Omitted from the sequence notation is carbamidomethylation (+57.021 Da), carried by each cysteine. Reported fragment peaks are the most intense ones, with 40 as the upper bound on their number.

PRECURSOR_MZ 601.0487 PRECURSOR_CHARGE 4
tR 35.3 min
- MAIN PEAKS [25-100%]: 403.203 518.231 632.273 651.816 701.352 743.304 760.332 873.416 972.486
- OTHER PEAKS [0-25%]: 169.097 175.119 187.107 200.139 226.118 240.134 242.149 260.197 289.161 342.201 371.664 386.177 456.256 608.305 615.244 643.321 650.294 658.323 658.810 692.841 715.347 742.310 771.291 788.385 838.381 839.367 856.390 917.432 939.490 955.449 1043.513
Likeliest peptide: VSAEDKGTGNKN[Deamidated]NIVIQNDNNR - 0.35 or VSAEDKGTGN[Deamidated]KNNIVIQNDNNR - 0.30 or VSAEDKGTGNKNN[Deamidated]IVIQNDNNR - 0.25
Protein: HSPA5 (MEDL_40066, A0A8S3T5E1)
Location: 528-549
Measured neutral mass: 2400.166 Da
Explained peaks (first sequence): b2-H2O = 169.097, y1 = 175.119, b2 = 187.107, b3-H2O = 240.134, internal IQ = 242.149, y2 = 289.161, y6-H2O²⁺ = 371.664, y3-NH3 = 386.177, y3 = 403.203, y4 = 518.231, y5-NH3 = 615.244, y5 = 632.273, b13-NH3²⁺ = 650.294, b13²⁺ = 658.810, b14²⁺ = 715.347, y6-NH3 = 743.304, y6 = 760.332, y7-NH3 = 856.390, y7 = 873.416, y8-NH3 = 955.449, y8 = 972.486

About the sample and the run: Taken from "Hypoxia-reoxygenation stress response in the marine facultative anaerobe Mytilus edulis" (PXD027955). Sampled organism(s): Mytilus edulis. Recorded for this sample: material: digestive gland mitochondria; extract: phosphoprotein enrichment; treatment: hypoxia-reoxygenation (10 min anoxia, 15 min reoxygenation). Digestion of the proteins employed trypsin. The instrument was Q Exactive.